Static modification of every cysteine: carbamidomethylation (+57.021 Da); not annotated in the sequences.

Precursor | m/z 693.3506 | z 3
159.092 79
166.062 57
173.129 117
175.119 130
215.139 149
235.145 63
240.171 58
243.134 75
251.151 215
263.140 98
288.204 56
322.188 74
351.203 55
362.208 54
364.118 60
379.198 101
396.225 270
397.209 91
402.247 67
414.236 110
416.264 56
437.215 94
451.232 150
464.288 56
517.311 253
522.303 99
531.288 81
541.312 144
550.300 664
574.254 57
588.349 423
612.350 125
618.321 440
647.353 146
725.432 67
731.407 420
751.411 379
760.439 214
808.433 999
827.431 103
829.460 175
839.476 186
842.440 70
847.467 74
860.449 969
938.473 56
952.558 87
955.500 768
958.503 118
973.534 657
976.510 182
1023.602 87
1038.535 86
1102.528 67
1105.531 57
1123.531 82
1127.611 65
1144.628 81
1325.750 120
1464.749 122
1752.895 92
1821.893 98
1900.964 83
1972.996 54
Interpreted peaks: 175.119 -> y1, 251.151 -> b2, 288.204 -> y2, 322.188 -> b3, 364.118 -> internal SEM(+15.99), 397.209 -> internal AEVP, 414.236 -> internal ATQL, 416.264 -> y3, 437.215 -> internal HAEV, 451.232 -> b4, 517.311 -> y4, 522.303 -> a5, 550.300 -> b5, 574.254 -> internal PLSEM(+15.99), 588.349 -> y5, 647.353 -> b6, 751.411 -> y6, 760.439 -> b7, 808.433 -> y7, 829.460 -> b8-H2O, 847.467 -> b8, 938.473 -> y8-NH3, 955.500 -> y8, 958.503 -> b9-H2O, 976.510 -> b9, 1038.535 -> y9-CH4SO, 1102.528 -> y9, 1105.531 -> b10-H2O, 1464.749 -> y13-CH4SO, 1900.964 -> y17-CH4SO
Proposed sequence: IHAEVPLSEM(+15.99)FGYATQLR
Estimated confidence: near certain, 99%
Other contenders: n/a
Elemental formula: C93H144N24O28S
Calculated monoisotopic mass: 2077.0303 Da
Matched intensity: 53%
Measured neutral mass: 2077.030 Da
Residues the ladder does not order: I1-H2

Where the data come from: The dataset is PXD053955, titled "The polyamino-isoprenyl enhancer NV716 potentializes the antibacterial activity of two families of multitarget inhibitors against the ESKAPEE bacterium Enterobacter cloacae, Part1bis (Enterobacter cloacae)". Sample: Enterobacter cloacae. The peptides result from digestion with trypsin. Measured on Q Exactive Plus. These are deconvoluted peaks, so an ion of higher charge, the precursor included, can appear at its 1+ m/z.